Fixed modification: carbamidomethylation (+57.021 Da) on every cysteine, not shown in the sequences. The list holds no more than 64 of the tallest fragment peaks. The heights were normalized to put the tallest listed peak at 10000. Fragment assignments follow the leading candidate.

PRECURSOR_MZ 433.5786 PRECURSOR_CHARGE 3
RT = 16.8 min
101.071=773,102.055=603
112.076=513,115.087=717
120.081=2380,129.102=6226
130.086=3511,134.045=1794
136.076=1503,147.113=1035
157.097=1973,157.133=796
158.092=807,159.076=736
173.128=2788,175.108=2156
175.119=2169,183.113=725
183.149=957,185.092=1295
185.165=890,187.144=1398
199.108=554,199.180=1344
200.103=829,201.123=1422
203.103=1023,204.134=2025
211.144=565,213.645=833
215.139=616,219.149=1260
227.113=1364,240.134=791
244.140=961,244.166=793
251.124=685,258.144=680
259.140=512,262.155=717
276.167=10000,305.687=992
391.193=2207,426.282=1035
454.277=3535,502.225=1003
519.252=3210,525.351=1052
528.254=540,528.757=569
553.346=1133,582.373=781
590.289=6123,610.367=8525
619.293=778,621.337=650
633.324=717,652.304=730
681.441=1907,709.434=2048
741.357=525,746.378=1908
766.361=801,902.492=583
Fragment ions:
y1 +R 175.12
y2 +T 276.17
y3 +D 391.19
y4 +Q 519.25
y5 +A 590.29
y7 +GV 746.38
b2 +SR 244.14
b4 +PL 454.28
b5 +V 553.35
b6 +G 610.37
b6++ 305.69
b7 +V 709.43
y1-NH3 158.09
y2-NH3 259.14
y4-NH3 502.23
y4-H2O++ 251.12
b2-NH3 227.11
a4 426.28
a5 525.35
a6 582.37
a7 681.44
int. VG-CO 129.10
int. VG 157.10
int. PL-CO 183.15
int. AQ 200.10
int. PL 211.14
immonium Q 101.07
Peptide matches:
* SRPLVGVAQDTR (prob. 99%)
Modified residues: none
Theoretical neutral mass: 1297.7102 Da
Share of listed intensity explained: 61%
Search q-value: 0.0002
Protein: Phosphoglucosamine mutase (glmM, B5Y9E8)
Protein's organism: Coprothermobacter proteolyticus

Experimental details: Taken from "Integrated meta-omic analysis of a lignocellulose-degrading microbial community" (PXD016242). The protease here was trypsin. Mass spectrometer: Q Exactive. Fragmentation method: HCD.